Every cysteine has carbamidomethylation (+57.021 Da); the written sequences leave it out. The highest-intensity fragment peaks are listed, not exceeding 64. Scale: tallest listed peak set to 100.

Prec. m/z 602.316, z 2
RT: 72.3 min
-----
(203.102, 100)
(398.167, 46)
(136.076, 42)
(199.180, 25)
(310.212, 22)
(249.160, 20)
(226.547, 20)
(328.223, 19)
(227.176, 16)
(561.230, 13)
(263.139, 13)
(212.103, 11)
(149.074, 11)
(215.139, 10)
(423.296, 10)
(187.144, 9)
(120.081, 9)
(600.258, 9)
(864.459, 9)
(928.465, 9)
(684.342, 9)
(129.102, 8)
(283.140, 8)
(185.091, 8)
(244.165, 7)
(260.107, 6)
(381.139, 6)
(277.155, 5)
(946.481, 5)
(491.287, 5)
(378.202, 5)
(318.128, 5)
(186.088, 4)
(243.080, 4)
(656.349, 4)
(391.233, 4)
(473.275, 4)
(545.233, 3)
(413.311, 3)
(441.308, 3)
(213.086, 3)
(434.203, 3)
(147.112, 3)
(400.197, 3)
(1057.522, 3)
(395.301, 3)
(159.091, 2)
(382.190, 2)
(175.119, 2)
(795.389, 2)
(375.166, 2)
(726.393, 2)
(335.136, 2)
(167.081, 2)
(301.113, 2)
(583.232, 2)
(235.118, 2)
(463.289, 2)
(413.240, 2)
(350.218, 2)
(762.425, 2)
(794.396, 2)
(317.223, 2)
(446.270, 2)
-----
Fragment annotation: y2 = 203.102; y3 = 318.128; y6 = 600.258; b2 = 227.176; b3 = 328.223; b4 = 441.308; y2-H2O = 185.091; y6-NH3 = 583.232; b3-H2O = 310.212; b4-H2O = 423.296; a2 = 199.180; a4 = 413.311; int NA = 186.088; int IT-CO = 187.144; int PN = 212.103; int DP = 213.086; int IT = 215.139; int IY-CO = 249.160; int IY = 277.155; int PNA = 283.140; int NAD = 301.113; int YPN = 375.166; int TIY = 378.202; int PNAD = 398.167; int ITIY = 491.287; imm. Y = 136.076
Possible peptides:
1. IITIYPNADPS (99%)
Formula: C55H86N12O18
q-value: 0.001
Protein match: Amino acid/amide ABC transporter substrate-binding protein, HAAT family (Ferpe_0633, H9UB69)
Taxon: Fervidobacterium pennivorans
Precursor neutral mass: 1202.617 Da

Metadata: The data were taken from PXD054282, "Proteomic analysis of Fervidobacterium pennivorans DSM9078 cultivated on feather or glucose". Sampled organism(s): Fervidobacterium pennivorans DSM 9078. The sample: strain: DSM 9078; genome: CP003260. Protein cleavage by trypsin. What were the spectra measured on? Orbitrap Exploris 480.